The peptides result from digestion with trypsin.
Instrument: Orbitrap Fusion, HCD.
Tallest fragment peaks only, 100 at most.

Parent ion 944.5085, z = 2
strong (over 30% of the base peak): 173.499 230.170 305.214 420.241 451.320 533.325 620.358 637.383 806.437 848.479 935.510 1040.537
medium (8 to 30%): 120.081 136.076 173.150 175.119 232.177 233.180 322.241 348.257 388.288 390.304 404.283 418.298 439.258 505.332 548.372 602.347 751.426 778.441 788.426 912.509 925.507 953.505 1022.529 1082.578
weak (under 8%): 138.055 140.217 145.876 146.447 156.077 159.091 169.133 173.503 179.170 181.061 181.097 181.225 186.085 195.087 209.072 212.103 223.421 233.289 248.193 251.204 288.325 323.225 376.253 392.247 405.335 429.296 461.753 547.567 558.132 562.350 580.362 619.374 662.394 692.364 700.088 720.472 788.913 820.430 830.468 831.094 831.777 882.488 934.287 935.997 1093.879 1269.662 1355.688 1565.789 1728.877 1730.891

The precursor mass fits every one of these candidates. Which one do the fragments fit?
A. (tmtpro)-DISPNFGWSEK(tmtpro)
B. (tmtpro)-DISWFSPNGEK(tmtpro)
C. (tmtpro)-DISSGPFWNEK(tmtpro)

Option B, (tmtpro)-DISWFSPNGEK(tmtpro). Count of matched b and y ions: 6 for A, 14 for B and 6 for C.

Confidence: 99%
Peak assignments: 420.241 = b1+ | 451.320 = y1+ | 848.479 = y5+ | 620.358 = b3+ | 935.510 = y6+ | 305.214 = cleaved tag | 533.325 = b2+ | 637.383 = y3+ | 806.437 = b4+ | 1040.537 = b6+ | 953.505 = b5+ | 778.441 = a4+ | 1082.578 = y7+ | 925.507 = a5+ | 788.426 = b4-H2O+ | 751.426 = y4+ | 120.081 = imm. F | 505.332 = a2+ | 1022.529 = b6-H2O+ | 602.347 = b3-H2O+ | 1355.688 = y9+ | 580.362 = y2+ | 619.374 = y3-H2O+ | 212.103 = internal PN | 830.468 = y5-H2O+ | 935.997 = precursor-NH3++ | 159.091 = imm. W | 392.247 = a1+ | 562.350 = y2-H2O+